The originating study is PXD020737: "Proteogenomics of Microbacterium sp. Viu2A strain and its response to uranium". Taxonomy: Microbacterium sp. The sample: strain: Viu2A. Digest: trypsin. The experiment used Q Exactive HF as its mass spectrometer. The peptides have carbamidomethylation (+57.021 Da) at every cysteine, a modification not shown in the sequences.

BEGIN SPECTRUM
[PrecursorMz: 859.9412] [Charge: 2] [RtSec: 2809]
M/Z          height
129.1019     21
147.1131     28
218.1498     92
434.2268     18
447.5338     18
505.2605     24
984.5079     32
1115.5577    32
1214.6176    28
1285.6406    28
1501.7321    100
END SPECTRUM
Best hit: VLRSEEAQAMVASEAK
Chance of being right: 0.90
Not ruled out: none in contention
Formula: C71H123N21O26S
Calculated monoisotopic mass: 1717.8669 Da
Precursor mass error: +0.6 ppm
Intensity explained: 96%
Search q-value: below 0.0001
Matched peaks:
129.1019  y1-H2O+
147.1131  y1+
218.1498  y2+
434.2268  y4+
505.2605  y5+
984.5079  b9+
1115.5577  b10+
1214.6176  b11+
1285.6406  b12+
1501.7321  b14+